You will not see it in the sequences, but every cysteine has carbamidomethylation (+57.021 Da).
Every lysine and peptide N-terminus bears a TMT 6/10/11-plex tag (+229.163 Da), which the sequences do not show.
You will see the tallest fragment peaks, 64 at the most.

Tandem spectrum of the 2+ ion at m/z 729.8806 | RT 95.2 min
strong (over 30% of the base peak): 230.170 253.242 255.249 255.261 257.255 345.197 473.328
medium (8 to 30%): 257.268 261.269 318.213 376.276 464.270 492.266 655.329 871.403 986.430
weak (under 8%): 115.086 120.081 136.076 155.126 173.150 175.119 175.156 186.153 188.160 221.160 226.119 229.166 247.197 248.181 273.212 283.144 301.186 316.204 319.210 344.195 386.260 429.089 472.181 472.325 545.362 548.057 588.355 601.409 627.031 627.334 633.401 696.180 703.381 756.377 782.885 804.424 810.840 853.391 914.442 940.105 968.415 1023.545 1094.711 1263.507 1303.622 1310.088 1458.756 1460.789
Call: DFYTDDPK (secure)
Chemical formula: C61[13C]8H101N11[15N]2O21
Monoisotopic mass: 1457.7444 Da
Precursor error: +1.5 ppm
Bonds covered: 7 of 7
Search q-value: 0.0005
Order taken from the database: none
Interpreted peaks:
| m/z | ion |
|---|---|
| 473.328 | y(2) |
| 230.170 | cleaved tag |
| 345.197 | b(1) |
| 986.430 | b(6) |
| 464.270 | a(2) |
| 871.403 | b(5) |
| 492.266 | b(2) |
| 376.276 | y(1) |
| 655.329 | b(3) |
| 1458.756 | p |
| 627.334 | a(3) |
| 588.355 | y(3) |
| 136.076 | Y immonium |
| 804.424 | y(5) |
| 756.377 | b(4) |
| 120.081 | F immonium |
| 853.391 | b(5)-H2O |
| 703.381 | y(4) |
| 968.415 | b(6)-H2O |

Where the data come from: The sample was taken from Cyprinodon variegatus. Sample details: run type: fraction series; material: liver; sex: male; TMT mix: 5 ethinyl estradiol 100 ng/L pools and 5 solvent control (DMSO) pools; time: 7 days exposure. The digesting enzyme was trypsin. The experiment used LTQ Orbitrap Elite as its mass spectrometer.